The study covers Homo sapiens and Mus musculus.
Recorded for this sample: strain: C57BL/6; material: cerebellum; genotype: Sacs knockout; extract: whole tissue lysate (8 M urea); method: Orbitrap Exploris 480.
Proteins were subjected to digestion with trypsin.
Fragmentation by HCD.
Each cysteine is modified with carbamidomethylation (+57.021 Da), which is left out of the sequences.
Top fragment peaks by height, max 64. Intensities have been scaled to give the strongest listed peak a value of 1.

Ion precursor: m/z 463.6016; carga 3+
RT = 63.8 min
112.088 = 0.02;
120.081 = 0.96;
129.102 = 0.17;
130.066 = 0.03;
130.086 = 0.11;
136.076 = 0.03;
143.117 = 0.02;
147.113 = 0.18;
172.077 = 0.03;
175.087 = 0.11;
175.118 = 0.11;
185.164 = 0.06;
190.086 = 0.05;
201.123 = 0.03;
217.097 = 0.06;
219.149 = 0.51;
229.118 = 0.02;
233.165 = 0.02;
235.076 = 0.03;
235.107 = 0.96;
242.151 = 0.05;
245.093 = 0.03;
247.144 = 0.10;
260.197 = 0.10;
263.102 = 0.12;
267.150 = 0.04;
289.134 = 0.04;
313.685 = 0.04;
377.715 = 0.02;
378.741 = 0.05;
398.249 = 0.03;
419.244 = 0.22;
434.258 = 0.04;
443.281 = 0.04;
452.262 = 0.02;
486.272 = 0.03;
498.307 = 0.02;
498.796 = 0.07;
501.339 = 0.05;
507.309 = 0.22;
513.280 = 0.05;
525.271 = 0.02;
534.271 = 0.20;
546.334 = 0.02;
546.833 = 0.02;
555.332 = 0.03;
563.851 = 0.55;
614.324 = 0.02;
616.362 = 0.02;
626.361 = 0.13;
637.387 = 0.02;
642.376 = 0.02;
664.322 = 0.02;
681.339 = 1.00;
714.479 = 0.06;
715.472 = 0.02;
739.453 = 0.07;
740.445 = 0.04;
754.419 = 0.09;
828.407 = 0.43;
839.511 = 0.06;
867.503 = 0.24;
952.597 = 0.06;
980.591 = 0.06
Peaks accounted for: 147.113 y1 +K; 260.197 y2 +I; 501.339 y4 +LQ; 616.362 y5 +D; 443.281 y7²⁺ +RL; 507.309 y8²⁺ +Q; 563.851 y9²⁺ +L; 637.387 y10²⁺ +F; 263.102 b2 +DF; 129.102 y1-H2O; 130.086 y1-NH3; 498.307 y8-H2O²⁺; 498.796 y8-NH3²⁺; 555.332 y9-NH3²⁺; 245.093 b2-H2O; 235.107 a2; 201.123 internal-LD-CO; 229.118 internal-LD; 242.151 internal-LQ; 398.249 internal-LQR; 513.280 internal-QRLD; 112.088 R-NH3 immonium; 120.081 F immonium
Likeliest peptide: DFLQRLDLQIK
Estimated probability: 99%
Other possibilities: n/a
Mods: none
Molecular formula: C63H105N17O18
Precursor error: +0.4 ppm
Bonds covered: 8 of 10
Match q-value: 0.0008
Measured neutral mass: 1387.783 Da
Further peaks fit a co-eluting peptide: VFFDLMR (2+, m/z 464.24): 175.118 y1; 247.144 b2; 419.244 y3; 534.271 y4; 681.339 y5; 828.407 y6